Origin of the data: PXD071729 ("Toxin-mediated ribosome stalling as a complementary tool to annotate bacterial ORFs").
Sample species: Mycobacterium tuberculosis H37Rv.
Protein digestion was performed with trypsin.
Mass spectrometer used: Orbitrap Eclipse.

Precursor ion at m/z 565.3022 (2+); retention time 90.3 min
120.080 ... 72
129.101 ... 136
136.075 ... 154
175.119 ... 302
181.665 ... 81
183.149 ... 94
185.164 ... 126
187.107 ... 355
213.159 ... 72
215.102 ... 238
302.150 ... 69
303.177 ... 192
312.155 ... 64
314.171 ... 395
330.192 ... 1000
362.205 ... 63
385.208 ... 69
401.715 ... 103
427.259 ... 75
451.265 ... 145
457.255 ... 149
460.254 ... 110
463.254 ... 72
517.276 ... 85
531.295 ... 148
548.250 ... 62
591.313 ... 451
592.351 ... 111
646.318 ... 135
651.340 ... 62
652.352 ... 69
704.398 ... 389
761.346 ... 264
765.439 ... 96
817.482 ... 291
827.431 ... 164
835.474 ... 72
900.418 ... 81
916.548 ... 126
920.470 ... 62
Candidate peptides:
  VLDRVEDGAR (99%)
Formula: C46H80N16O17
Theoretical neutral mass: 1128.5887 Da
Explained intensity: 17%
Cleavages seen: 5 of 9
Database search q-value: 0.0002
Species: Mycobacterium tuberculosis
Matched peaks:
ion	m/z
y1	175.12
y3	303.18
y6	646.32
y7++	401.72
b2	213.16
b7	827.43
y8-NH3	900.42
a2	185.16
Probably mixed in: DVVLLGATGTGK [z=2] - b2 215.10, b3 314.17, y4 362.21, b4 427.26, y5 463.25, y7 591.31, y8 704.40, y9 817.48, y10 916.55